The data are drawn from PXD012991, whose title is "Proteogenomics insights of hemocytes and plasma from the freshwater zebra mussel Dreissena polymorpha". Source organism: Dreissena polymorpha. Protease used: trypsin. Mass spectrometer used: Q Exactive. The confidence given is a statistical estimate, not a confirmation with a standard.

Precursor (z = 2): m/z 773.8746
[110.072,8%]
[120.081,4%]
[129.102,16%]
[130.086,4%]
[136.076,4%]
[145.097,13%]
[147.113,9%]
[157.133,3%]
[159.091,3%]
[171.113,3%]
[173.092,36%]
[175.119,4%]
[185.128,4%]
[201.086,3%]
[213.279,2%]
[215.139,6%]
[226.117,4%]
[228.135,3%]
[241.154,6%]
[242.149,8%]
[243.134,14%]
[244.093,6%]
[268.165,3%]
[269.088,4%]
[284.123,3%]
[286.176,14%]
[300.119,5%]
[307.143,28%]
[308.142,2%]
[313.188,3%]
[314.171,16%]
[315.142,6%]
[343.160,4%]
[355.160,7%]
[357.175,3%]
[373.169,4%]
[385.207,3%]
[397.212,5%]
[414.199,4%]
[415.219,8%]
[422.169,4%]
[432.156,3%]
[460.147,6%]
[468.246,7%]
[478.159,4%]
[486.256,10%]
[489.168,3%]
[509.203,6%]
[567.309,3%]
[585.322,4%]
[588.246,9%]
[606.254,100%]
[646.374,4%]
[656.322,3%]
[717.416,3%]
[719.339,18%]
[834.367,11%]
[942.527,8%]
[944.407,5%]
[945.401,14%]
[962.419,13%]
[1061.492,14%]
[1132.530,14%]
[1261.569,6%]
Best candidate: TALEAVQDIPSDC[Carbamidomethyl]K
Estimated confidence: 99%
Elemental formula: C64H107N17O25S
Monoisotopic mass: 1545.7345 Da
Precursor error: +0.1 ppm
Share of listed intensity explained: 82%
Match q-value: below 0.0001
Protein match: Uncharacterized protein (DPMN_181711, A0A9D4DCV2)
Residues: 46-59
Taxon: Dreissena polymorpha
Observed mass: 1545.735 Da
Ion assignments: 129.10 y1-H2O | 130.09 y1-NH3 | 145.10 a2 | 147.11 y1 | 157.13 internal AL-CO | 171.11 internal AV | 173.09 b2 | 185.13 internal AL | 201.09 internal EA | 215.14 internal LE-CO | 228.14 internal VQ | 243.13 internal LE | 244.09 internal QD | 268.17 b3-H2O | 286.18 b3 | 300.12 internal PSD | 307.14 y2 | 314.17 internal ALE | 343.16 internal VQD | 357.18 internal QDI | 385.21 internal ALEA | 397.21 b4-H2O | 414.20 internal AVQD | 415.22 b4 | 422.17 y3 | 460.15 internal PSDC[Carbamidomethyl] | 468.25 b5-H2O | 486.26 b5 | 509.20 y4 | 567.31 b6-H2O | 585.32 b6 | 588.25 y5-H2O | 606.25 y5 | 719.34 y6 | 834.37 y7 | 944.41 y8-H2O | 945.40 y8-NH3 | 962.42 y8 | 1061.49 y9 | 1132.53 y10 | 1261.57 y11